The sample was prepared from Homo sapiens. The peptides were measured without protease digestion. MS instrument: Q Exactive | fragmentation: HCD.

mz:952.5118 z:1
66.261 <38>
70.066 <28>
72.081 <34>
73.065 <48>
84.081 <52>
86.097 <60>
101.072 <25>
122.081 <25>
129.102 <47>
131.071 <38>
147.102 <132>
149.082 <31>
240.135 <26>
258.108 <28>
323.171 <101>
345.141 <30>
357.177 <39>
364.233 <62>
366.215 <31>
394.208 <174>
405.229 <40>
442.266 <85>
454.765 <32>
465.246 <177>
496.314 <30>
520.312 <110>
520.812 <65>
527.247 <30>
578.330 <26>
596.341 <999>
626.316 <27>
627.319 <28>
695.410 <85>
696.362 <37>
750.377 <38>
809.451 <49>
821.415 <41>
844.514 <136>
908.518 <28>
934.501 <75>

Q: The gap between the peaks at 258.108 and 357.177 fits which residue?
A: The gap equals 99.069 and corresponds to valine (V), which has a residue mass of 99.068.

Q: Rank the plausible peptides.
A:
  QEVPGPAAAL [0.95]

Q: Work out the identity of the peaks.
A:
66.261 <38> unknown
70.066 <28> P immonium
72.081 <34> V immonium
73.065 <48> unknown
84.081 <52> unknown
86.097 <60> L/I immonium
101.072 <25> a1
122.081 <25> unknown
129.102 <47> unknown
131.071 <38> unknown
147.102 <132> unknown
149.082 <31> unknown
240.135 <26> internal PAA
258.108 <28> b2
323.171 <101> internal PGPA
345.141 <30> unknown
357.177 <39> b3
364.233 <62> unknown
366.215 <31> unknown
394.208 <174> internal PGPAA
405.229 <40> unknown
442.266 <85> y5
454.765 <32> unknown
465.246 <177> internal PGPAAA
496.314 <30> unknown
520.312 <110> unknown
520.812 <65> unknown
527.247 <30> unknown
578.330 <26> unknown
596.341 <999> y7
626.316 <27> unknown
627.319 <28> unknown
695.410 <85> y8
696.362 <37> unknown
750.377 <38> b8
809.451 <49> unknown
821.415 <41> b9
844.514 <136> unknown
908.518 <28> unknown
934.501 <75> precursor-H2O

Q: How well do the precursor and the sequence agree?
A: The calculated m/z equals 952.5098; accordingly, the error equals +2.1 ppm.

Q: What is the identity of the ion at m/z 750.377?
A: mz=750.377; ion=b8; description=the first 8 residues (QEVPGPAA), charge 1+